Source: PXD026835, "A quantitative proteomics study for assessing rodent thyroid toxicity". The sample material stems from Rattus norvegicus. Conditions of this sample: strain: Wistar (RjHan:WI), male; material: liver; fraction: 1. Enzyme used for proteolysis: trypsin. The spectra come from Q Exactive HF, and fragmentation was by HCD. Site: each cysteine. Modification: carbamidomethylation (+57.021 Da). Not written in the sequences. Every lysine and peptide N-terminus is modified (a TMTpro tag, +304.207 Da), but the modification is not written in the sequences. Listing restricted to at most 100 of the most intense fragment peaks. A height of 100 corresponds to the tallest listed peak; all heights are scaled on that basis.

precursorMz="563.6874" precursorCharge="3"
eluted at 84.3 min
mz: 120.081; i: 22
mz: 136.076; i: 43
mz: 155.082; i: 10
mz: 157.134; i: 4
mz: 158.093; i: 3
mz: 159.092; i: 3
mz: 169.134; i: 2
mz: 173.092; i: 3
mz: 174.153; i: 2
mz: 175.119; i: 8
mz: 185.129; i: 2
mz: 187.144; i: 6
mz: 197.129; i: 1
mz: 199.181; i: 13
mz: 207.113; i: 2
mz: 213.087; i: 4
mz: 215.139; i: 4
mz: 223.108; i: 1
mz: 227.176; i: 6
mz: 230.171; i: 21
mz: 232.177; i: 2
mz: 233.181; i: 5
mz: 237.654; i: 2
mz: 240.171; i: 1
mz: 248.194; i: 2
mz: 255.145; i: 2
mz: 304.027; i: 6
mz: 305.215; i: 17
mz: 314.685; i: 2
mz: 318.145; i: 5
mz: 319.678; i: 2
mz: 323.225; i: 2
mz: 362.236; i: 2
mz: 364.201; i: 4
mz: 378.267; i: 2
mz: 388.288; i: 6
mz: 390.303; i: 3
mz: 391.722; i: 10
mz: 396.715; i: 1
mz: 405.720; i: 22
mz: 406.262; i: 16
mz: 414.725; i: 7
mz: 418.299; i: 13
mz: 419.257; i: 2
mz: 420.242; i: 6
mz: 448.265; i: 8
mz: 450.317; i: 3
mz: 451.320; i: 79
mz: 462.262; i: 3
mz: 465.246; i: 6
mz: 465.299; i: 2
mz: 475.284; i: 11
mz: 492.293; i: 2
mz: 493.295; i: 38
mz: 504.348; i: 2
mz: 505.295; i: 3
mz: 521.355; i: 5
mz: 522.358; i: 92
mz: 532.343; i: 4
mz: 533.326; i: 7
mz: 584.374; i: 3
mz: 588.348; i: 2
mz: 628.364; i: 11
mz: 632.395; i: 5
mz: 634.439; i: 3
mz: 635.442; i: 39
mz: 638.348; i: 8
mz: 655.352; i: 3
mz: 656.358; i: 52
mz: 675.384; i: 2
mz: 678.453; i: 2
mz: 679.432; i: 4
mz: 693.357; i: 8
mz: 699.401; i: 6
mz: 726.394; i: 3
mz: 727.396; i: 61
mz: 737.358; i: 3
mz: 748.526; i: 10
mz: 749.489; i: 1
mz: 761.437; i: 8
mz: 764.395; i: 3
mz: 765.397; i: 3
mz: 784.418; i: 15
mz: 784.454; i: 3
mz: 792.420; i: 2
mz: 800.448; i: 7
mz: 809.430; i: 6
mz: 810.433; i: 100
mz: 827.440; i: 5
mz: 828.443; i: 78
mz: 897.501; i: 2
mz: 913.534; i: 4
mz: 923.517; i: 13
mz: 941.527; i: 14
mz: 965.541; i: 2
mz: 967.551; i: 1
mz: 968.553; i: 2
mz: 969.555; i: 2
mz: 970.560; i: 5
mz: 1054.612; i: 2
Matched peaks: 136.08 immonium Y; 155.08 internal-AT-H2O; 157.13 internal-LA-CO; 173.09 internal-AT; 185.13 internal-LA; 187.14 internal-TI-CO; 197.13 internal-TI-H2O; 199.18 internal-II-CO; 215.14 internal-TI; 227.18 internal-II; 305.22 whole tag; 378.27 a1; 406.26 b1; 451.32 y1; 465.30 a2; 475.28 b2-H2O; 493.30 b2; 504.35 y2-H2O; 522.36 y2; 628.36 a3; 635.44 y3; 638.35 b3-H2O; 656.36 b3; 699.40 a4; 727.40 b4; 748.53 y4; 800.45 a5; 810.43 b5-H2O; 828.44 b5; 913.53 a6; 923.52 b6-H2O; 941.53 b6; 1054.61 b7
Best hit: TSYATIILAK [99%]
Modified residues: only the fixed ones
Error: +2.0 ppm
Share of listed intensity explained: 71%
Cleavages seen: 9 of 9
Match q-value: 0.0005
Protein: Microsomal glutathione S-transferase 1 (Mgst1, P08011)
Order not fixed by the main ion series: none